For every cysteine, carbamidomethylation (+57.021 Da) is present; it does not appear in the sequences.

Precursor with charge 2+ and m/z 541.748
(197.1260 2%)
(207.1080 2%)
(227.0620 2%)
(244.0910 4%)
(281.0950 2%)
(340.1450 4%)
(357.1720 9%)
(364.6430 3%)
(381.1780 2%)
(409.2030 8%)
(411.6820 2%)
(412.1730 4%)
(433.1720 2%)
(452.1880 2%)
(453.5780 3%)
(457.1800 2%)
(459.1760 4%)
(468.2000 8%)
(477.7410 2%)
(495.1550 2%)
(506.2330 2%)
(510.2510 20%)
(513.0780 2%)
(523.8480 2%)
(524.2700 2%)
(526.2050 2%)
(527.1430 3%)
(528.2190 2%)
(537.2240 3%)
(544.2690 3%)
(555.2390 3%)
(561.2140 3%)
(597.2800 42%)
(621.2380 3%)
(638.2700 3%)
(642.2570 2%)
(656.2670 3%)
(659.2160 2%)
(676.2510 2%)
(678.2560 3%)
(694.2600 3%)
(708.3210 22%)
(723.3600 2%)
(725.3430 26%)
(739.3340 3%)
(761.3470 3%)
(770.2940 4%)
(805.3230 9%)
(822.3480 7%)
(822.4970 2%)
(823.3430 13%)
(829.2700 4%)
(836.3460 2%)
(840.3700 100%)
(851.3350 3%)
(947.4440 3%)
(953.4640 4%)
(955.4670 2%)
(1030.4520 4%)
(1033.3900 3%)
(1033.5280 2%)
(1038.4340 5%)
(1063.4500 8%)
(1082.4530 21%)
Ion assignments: y3+ +FDK 409.2030, y4+ +T 510.2510, y5+ +S 597.2800, y6+ +Q 725.3430, y7+ +D 840.3700, y8+ +I 953.4640, y6-NH3+ 708.3210, y7-H2O+ 822.3480, y7-NH3+ 823.3430, y7-H2O++ 411.6820, y7-NH3++ 412.1730, b3-H2O+ 340.1450, b4-H2O+ 468.2000, b5-H2O+ 555.2390, DQ internal 244.0910, IDQ internal 357.1720
Match: EIDQSTFDK
Est. probability: 99%
Theoretical neutral mass: 1081.4928 Da
Share of listed intensity explained: 64%
From protein: CAAX prenyl protease (PDIGIT_LOCUS14915, A0A9W4UT53)
Position in protein: 97-105
Residues the ladder does not order: F7-K9

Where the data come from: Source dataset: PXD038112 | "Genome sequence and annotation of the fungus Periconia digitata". Taxonomy: Periconia digitata. Experimental condition: strain: Y3 (CNCM I-4278); material: mycelium. Protease: trypsin. Instrument: timsTOF Pro.